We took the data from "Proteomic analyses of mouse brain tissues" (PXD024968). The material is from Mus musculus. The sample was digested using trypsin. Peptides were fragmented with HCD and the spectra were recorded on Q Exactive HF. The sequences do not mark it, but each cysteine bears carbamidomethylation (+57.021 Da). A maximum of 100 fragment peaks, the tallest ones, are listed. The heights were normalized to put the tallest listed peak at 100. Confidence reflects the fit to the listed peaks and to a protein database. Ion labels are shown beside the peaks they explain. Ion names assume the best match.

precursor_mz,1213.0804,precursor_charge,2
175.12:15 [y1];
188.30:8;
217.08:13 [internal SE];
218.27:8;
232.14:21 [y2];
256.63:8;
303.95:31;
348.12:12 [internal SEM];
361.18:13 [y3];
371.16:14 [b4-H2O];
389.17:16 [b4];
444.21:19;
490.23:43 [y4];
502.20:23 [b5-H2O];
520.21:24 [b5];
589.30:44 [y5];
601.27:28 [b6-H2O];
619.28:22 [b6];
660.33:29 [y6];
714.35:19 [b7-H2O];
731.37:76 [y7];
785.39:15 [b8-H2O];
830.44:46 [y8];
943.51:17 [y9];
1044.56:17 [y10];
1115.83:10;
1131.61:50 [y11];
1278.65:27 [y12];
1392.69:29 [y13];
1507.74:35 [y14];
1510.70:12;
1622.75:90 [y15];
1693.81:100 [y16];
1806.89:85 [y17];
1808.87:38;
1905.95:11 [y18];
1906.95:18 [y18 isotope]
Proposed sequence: TASEMVLADDNFSTIVAAVEEGR
Chance of being right: 99%
Also possible: none
PTMs: none
Chemical formula: C102H165N27O39S
Monoisotopic mass: 2424.1479 Da
Mass error: -0.7 ppm
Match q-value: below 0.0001
Neutral mass: 2424.146 Da
Order taken from the database: T1-E4